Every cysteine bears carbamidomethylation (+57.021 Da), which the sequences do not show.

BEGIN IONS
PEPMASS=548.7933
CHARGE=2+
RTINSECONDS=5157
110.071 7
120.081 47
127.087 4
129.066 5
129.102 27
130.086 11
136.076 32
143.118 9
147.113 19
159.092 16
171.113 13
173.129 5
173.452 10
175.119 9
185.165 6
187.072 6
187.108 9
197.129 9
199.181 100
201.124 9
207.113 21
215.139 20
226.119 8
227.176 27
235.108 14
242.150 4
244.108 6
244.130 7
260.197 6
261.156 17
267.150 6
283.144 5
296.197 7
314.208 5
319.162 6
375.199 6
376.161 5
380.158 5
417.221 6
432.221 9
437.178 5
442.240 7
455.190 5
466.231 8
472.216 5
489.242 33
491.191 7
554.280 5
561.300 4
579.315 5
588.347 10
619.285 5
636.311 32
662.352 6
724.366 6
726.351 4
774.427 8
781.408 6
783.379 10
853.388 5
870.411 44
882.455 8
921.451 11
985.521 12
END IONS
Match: LISFFGGNNK
P(correct): 0.85
Close rivals: IISFFGGNNK, probability 0.15
I/L variants: identical fragment masses.
Modified residues: none
Chemical formula: C51H77N13O14
Precursor mass error: +0.7 ppm
Share of listed intensity explained: 59%
Source protein: Uncharacterized protein (HMPREF0397_0518, D5RBD3)
Position in protein: 64-73
Protein's organism: Fusobacterium nucleatum
Marked peaks (top candidate):
| m/z | ion |
|---|---|
| 120.08 | imm. F |
| 129.10 | y1-H2O |
| 130.09 | y1-NH3 |
| 147.11 | y1 |
| 173.13 | int. IS-CO |
| 199.18 | a2 |
| 201.12 | int. IS |
| 207.11 | int. SF-CO |
| 227.18 | b2 |
| 235.11 | int. SF |
| 244.13 | y2-NH3 |
| 261.16 | y2 |
| 296.20 | b3-H2O |
| 314.21 | b3 |
| 375.20 | y3 |
| 376.16 | int. FGGN |
| 432.22 | y4 |
| 472.22 | y5-NH3 |
| 489.24 | y5 |
| 619.29 | y6-NH3 |
| 636.31 | y6 |
| 783.38 | y7 |
| 853.39 | y8-NH3 |
| 870.41 | y8 |

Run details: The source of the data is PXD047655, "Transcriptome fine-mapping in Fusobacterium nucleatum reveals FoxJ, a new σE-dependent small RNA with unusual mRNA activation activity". This one is from Fusobacterium nucleatum subsp. nucleatum ATCC 23726. The protease used was trypsin. Note that the data were acquired on Orbitrap Fusion with HCD fragmentation.